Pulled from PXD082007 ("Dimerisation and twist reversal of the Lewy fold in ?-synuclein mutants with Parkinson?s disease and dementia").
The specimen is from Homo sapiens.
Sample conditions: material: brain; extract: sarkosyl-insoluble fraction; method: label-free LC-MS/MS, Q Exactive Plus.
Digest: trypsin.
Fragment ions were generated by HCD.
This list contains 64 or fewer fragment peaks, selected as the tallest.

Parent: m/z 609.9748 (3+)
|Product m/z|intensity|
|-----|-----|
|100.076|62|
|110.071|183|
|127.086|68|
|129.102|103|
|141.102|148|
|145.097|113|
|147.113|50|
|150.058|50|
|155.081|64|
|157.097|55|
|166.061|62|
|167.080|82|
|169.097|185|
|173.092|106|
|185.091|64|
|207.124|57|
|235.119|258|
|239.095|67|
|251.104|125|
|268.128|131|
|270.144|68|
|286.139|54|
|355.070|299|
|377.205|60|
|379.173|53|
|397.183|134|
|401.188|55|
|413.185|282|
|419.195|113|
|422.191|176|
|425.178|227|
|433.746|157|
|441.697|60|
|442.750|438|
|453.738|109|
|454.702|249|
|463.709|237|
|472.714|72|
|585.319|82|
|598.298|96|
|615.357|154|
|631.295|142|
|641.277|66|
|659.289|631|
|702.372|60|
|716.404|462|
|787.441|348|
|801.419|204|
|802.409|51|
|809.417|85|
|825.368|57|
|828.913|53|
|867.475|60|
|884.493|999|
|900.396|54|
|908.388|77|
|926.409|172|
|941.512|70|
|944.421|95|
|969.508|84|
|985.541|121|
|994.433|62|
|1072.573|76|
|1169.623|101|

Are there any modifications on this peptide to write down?
No, none to report.

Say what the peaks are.
615.36 -> y5; 716.40 -> y6; 787.44 -> y7; 884.49 -> y8; 442.75 -> y8++; 985.54 -> y9; 1072.57 -> y10; 1169.62 -> y11; 585.32 -> y11++; 702.37 -> y13++; 173.09 -> b2; 425.18 -> b4; 659.29 -> b6; 422.19 -> b8++; 944.42 -> b9; 472.71 -> b9++; 867.48 -> y8-NH3; 433.75 -> y8-H2O++; 155.08 -> b2-H2O; 641.28 -> b6-H2O; 825.37 -> b8-H2O; 413.19 -> b8-H2O++; 926.41 -> b9-H2O; 463.71 -> b9-H2O++; 145.10 -> a2; 397.18 -> a4; 631.30 -> a6; 141.10 -> int. PA-CO; 157.10 -> int. PS-CO; 167.08 -> int. PS-H2O; 169.10 -> int. PA; 185.09 -> int. PS; 207.12 -> int. HP-CO; 235.12 -> int. HP; 268.13 -> int. PST-H2O; 270.14 -> int. TPA; 286.14 -> int. PST; 110.07 -> Imm-H

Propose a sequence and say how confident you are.
ATDHPHPSTPATARQQI [99%]

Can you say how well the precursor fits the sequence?
Referenced to the computed m/z of 609.9747, the error is +0.1 ppm.